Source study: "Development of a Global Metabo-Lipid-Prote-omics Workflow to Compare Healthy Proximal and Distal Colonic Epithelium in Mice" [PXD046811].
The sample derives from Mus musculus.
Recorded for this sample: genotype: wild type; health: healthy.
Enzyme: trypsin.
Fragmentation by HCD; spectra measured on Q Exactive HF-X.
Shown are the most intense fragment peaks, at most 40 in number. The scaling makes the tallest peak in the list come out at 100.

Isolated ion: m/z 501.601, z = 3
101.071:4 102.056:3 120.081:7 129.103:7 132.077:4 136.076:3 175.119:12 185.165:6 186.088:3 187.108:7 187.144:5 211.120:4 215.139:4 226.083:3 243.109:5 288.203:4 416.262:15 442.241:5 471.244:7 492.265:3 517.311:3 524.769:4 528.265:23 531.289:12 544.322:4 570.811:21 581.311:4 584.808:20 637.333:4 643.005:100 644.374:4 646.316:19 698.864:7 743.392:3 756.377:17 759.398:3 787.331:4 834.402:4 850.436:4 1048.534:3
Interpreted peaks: 834.402: y6, 1048.534: y8, 524.769: y8++, 581.311: y9++, 243.109: b2, 129.103: y1-H2O, 226.083: b2-NH3, 101.071: Imm-Q, 102.056: Imm-E
Suggested sequence: NQVLTLEDWKEK
Confidence: highly likely
Monoisotopic mass: 1501.7777 Da
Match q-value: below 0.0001
Observed mass: 1501.781 Da
Residues the ladder does not order: N1-Q2, T5-L6, E7-K12